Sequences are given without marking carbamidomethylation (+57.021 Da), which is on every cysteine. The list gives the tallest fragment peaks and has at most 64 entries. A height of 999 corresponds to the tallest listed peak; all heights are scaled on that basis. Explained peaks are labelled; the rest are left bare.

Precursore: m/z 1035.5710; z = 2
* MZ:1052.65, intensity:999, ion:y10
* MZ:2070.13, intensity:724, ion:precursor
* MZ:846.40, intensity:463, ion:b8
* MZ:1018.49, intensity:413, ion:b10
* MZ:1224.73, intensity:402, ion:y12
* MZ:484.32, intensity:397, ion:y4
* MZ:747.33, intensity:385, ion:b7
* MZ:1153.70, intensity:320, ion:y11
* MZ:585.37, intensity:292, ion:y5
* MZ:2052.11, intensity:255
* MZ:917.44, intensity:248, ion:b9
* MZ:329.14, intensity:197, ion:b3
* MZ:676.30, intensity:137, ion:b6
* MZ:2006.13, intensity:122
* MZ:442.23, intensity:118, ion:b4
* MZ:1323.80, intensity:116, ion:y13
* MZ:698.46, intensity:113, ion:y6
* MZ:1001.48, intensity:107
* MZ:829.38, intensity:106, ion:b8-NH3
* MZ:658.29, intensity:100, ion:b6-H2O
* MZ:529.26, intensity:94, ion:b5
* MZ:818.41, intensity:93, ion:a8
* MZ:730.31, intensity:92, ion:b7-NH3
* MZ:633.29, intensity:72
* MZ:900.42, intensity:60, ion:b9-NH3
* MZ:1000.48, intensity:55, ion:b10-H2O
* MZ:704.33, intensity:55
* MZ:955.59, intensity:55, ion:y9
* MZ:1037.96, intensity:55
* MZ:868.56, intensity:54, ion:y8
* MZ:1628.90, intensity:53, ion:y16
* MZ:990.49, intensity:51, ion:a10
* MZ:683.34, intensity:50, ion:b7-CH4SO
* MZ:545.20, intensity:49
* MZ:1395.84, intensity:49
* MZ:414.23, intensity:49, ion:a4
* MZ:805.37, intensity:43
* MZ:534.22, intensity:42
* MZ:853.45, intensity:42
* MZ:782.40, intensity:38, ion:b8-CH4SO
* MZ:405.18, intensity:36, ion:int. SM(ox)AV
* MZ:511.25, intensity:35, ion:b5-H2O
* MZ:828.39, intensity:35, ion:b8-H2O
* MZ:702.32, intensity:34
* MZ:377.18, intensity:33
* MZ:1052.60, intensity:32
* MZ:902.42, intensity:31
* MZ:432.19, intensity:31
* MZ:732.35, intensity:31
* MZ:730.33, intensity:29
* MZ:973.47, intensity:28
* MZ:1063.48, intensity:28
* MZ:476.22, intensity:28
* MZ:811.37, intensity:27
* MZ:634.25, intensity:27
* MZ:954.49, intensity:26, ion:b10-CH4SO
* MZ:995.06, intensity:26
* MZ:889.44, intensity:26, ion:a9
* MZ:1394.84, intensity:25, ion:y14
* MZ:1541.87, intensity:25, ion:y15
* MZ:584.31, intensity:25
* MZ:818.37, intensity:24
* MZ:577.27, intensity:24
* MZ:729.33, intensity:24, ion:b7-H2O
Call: NVDISM(ox)AVATPSGLITPVIR
Conf.: 99%
Not ruled out: n/a
Monoisotopic mass: 2069.1191 Da; Intensity explained: 83%; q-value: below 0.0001; From protein: Dihydrolipoyllysine-residue acetyltransferase component of pyruvate dehydrogenase complex, mitochondrial (lat1, O59816); Species: Schizosaccharomyces pombe

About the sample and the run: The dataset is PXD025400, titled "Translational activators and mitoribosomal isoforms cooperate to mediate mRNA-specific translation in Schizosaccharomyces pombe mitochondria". In terms of species, the sample is from Schizosaccharomyces pombe 927. The study identifies translational activators (Cbp7, Cbp8) and partners controlling Cytb and Cox1 synthesis in fission yeast mitochondria. cMyc-tagged Cbp7, Mrh5 and Ppr4 were immunoprecipitated from mitochondrial extracts, with an untagged wild type as control, and co-purifying proteins were identified by LC-MS/MS. Digested with trypsin. Which instrument? timsTOF Pro.